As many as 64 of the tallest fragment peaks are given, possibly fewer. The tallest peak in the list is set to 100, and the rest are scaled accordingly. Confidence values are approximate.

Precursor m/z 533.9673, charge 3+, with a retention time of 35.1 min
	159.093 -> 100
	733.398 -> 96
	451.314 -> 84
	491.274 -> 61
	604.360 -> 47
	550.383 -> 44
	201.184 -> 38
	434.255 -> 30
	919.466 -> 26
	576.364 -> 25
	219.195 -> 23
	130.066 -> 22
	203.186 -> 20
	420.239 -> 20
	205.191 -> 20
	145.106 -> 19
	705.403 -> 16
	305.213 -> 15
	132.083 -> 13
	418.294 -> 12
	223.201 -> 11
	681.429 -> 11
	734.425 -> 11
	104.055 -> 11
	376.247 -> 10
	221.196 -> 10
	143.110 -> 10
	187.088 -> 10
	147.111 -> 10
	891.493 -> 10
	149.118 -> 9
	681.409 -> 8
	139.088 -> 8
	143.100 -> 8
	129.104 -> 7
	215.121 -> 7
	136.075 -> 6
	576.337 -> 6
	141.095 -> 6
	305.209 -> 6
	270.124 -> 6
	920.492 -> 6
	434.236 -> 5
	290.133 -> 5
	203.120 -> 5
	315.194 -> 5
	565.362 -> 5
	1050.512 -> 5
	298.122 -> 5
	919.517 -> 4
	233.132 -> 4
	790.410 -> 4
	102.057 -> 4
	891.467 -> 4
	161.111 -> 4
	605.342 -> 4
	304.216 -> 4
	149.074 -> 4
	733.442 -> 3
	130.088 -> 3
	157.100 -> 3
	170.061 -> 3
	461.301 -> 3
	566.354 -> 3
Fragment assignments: 451.314 -> y1, 550.383 -> y2, 681.429 -> y3, 434.255 -> b1, 491.274 -> b2, 604.360 -> b3, 733.398 -> b4, 919.466 -> b5, 1050.512 -> b6, 576.364 -> a3, 705.403 -> a4, 104.055 -> immonium M, 159.093 -> immonium W, 305.209 -> whole tag
Leading candidate: (itraq8)-EGIEWMVK(itraq8)
Estimated confidence: very high, 99%
Lower-ranked matches: none in contention
PTMs: an iTRAQ 8-plex tag on the N-terminus and an iTRAQ 8-plex tag on K8
Formula: C59[13C]14H118N16[15N]2O19S
Monoisotopic mass: 1598.8952 Da
Matched intensity: 56%
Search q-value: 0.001
Protein match: ARF related protein 1 (ARFRP1, A0ABI7WU42)
Location: 282-289
Precursor neutral mass: 1598.880 Da

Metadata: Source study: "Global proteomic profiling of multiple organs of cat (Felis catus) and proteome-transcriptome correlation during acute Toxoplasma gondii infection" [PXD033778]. The sample was obtained from Felis catus. Sample conditions: time: 7 days post-infection. The digest was prepared with trypsin. Spectrometer: TripleTOF 5600.